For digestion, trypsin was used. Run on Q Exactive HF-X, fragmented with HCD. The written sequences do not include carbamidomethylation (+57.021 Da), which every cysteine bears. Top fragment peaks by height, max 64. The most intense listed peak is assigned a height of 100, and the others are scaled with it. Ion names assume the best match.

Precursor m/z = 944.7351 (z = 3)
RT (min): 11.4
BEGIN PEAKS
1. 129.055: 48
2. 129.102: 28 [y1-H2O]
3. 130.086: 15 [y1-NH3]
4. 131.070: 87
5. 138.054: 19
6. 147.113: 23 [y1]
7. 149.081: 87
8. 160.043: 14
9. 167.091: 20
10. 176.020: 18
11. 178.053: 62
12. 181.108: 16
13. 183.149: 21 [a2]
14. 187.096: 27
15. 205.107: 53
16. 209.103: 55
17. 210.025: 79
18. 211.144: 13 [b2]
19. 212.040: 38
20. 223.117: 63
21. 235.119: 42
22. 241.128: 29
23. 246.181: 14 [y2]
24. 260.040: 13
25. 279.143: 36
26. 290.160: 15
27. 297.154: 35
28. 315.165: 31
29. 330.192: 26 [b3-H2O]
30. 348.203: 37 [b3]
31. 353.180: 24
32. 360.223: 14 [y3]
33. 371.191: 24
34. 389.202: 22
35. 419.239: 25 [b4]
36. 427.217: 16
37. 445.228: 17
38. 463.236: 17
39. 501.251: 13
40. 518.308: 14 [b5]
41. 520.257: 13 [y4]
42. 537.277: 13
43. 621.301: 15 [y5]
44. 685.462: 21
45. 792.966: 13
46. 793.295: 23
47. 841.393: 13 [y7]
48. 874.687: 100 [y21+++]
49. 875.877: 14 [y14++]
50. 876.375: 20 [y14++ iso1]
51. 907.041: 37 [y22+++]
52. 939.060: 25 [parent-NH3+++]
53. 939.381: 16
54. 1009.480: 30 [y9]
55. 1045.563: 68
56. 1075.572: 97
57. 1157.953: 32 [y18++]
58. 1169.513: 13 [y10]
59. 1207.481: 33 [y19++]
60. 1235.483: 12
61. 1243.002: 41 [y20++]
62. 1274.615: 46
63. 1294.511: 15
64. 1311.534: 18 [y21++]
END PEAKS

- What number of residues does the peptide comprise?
  It contains 23 residues.

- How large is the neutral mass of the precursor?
  The value is 2831.183 Da, the product of (m/z − 1.00728) and 3.

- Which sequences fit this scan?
  - LPHAVCCEDRQHCCPAGYTCNVK | 0.99